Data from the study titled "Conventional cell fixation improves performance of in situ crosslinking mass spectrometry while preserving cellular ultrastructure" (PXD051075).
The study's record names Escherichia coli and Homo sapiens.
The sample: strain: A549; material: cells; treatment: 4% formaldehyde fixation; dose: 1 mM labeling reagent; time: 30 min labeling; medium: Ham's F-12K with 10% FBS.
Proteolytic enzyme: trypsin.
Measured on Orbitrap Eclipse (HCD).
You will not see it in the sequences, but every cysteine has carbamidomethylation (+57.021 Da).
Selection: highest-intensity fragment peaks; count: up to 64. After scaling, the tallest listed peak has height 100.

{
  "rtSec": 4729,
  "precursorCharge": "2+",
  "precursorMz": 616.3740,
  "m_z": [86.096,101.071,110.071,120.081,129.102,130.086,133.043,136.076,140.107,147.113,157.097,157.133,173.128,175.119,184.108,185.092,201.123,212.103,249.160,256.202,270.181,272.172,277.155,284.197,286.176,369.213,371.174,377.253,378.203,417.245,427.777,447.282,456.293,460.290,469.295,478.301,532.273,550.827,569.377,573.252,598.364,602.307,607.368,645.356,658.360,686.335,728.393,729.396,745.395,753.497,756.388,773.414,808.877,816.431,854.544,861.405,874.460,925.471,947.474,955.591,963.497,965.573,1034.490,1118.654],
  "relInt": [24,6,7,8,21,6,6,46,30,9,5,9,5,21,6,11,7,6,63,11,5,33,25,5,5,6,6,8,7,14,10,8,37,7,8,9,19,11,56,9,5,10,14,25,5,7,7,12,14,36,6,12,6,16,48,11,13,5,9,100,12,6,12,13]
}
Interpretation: IYTTK[+56.0262]IK[+56.0262]PR [0.90]
PTMs: propionylation on K5 and propionylation on K7
Mass error: -0.1 ppm
Protein match: Neuroblast differentiation-associated protein AHNAK (AHNAK, Q09666)
Position in protein: 124-132
Precursor neutral mass: 1230.733 Da
Stretches of unproven order: none
Peaks accounted for:
ion	m/z
imm(L/I)	86.096
imm(Y)	136.076
y1	175.119
a2	249.160
y2	272.172
b2	277.155
TK[+56.0262] internal	286.176
y5^2+	377.253
b3	378.203
y6^2+	427.777
y3	456.293
y7-18^2+	469.295
y7^2+	478.301
y8-18^2+	550.827
y4	569.377
prec-18^2+	607.368
b5-18	645.356
y5	753.497
y6	854.544
y7	955.591
y8	1118.654